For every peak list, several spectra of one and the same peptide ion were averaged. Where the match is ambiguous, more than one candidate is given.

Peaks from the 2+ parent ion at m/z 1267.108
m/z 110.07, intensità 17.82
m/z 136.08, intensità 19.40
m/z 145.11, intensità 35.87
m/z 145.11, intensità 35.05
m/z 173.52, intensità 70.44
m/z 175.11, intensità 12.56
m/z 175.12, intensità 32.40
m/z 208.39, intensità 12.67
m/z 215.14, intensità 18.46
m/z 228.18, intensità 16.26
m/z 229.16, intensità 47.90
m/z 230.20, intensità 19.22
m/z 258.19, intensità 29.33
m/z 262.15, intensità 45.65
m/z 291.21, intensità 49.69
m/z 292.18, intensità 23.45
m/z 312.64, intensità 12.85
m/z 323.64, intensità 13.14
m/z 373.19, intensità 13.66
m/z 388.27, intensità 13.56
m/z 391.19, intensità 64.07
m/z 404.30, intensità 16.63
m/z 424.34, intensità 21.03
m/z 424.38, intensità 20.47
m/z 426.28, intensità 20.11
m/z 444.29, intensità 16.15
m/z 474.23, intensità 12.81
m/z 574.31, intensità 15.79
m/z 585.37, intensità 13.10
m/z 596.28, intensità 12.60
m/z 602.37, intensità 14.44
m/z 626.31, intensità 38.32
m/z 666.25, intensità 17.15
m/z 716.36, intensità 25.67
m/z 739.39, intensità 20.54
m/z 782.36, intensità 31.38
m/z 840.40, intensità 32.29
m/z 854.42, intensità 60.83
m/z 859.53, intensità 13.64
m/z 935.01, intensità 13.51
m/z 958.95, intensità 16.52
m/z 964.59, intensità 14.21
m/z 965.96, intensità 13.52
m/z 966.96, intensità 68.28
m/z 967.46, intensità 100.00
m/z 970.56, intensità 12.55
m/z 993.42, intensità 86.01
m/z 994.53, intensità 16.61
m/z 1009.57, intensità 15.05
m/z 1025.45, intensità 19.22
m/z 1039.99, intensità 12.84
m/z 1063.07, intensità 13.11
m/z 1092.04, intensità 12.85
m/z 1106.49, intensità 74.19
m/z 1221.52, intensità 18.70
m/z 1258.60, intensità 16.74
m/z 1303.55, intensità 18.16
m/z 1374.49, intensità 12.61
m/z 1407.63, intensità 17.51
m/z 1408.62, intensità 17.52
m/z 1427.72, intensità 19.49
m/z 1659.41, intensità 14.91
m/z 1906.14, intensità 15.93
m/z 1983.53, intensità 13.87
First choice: [iTRAQ4plex]-FYGNLDK[iTRAQ4plex]WDIPMVC[Carbamidomethyl]DESR (0.99)
Chemical formula: C107[13C]6H169N27[15N]2O33S2
Order not shown by the fragments: G3-N4, K7-W8, P11-V13, C14-D15
Interpreted peaks:
m/z 110.07, intensità 17.82 unassigned
m/z 136.08, intensità 19.40 imm. Y
m/z 145.11, intensità 35.87 intact tag
m/z 145.11, intensità 35.05 unassigned
m/z 173.52, intensità 70.44 unassigned
m/z 175.11, intensità 12.56 unassigned
m/z 175.12, intensità 32.40 y1
m/z 208.39, intensità 12.67 unassigned
m/z 215.14, intensità 18.46 unassigned
m/z 228.18, intensità 16.26 unassigned
m/z 229.16, intensità 47.90 unassigned
m/z 230.20, intensità 19.22 unassigned
m/z 258.19, intensità 29.33 unassigned
m/z 262.15, intensità 45.65 y2
m/z 291.21, intensità 49.69 unassigned
m/z 292.18, intensità 23.45 b1
m/z 312.64, intensità 12.85 unassigned
m/z 323.64, intensità 13.14 unassigned
m/z 373.19, intensità 13.66 y3-H2O
m/z 388.27, intensità 13.56 unassigned
m/z 391.19, intensità 64.07 y3
m/z 404.30, intensità 16.63 unassigned
m/z 424.34, intensità 21.03 unassigned
m/z 424.38, intensità 20.47 unassigned
m/z 426.28, intensità 20.11 unassigned
m/z 444.29, intensità 16.15 unassigned
m/z 474.23, intensità 12.81 unassigned
m/z 574.31, intensità 15.79 int DK[iTRAQ4plex]W
m/z 585.37, intensità 13.10 unassigned
m/z 596.28, intensità 12.60 unassigned
m/z 602.37, intensità 14.44 unassigned
m/z 626.31, intensità 38.32 b4
m/z 666.25, intensità 17.15 y5
m/z 716.36, intensità 25.67 unassigned
m/z 739.39, intensità 20.54 b5
m/z 782.36, intensità 31.38 unassigned
m/z 840.40, intensità 32.29 y12²⁺
m/z 854.42, intensità 60.83 b6
m/z 859.53, intensità 13.64 unassigned
m/z 935.01, intensità 13.51 unassigned
m/z 958.95, intensità 16.52 unassigned
m/z 964.59, intensità 14.21 unassigned
m/z 965.96, intensità 13.52 unassigned
m/z 966.96, intensità 68.28 unassigned
m/z 967.46, intensità 100.00 unassigned
m/z 970.56, intensità 12.55 unassigned
m/z 993.42, intensità 86.01 y8
m/z 994.53, intensità 16.61 unassigned
m/z 1009.57, intensità 15.05 unassigned
m/z 1025.45, intensità 19.22 unassigned
m/z 1039.99, intensità 12.84 y16²⁺
m/z 1063.07, intensità 13.11 unassigned
m/z 1092.04, intensità 12.85 unassigned
m/z 1106.49, intensità 74.19 y9
m/z 1221.52, intensità 18.70 y10
m/z 1258.60, intensità 16.74 parent-NH3²⁺
m/z 1303.55, intensità 18.16 unassigned
m/z 1374.49, intensità 12.61 unassigned
m/z 1407.63, intensità 17.51 unassigned
m/z 1408.62, intensità 17.52 unassigned
m/z 1427.72, intensità 19.49 b9
m/z 1659.41, intensità 14.91 unassigned
m/z 1906.14, intensità 15.93 unassigned
m/z 1983.53, intensità 13.87 unassigned

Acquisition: The sample originates from Plasmodium falciparum. Ion dissociation was performed by HCD.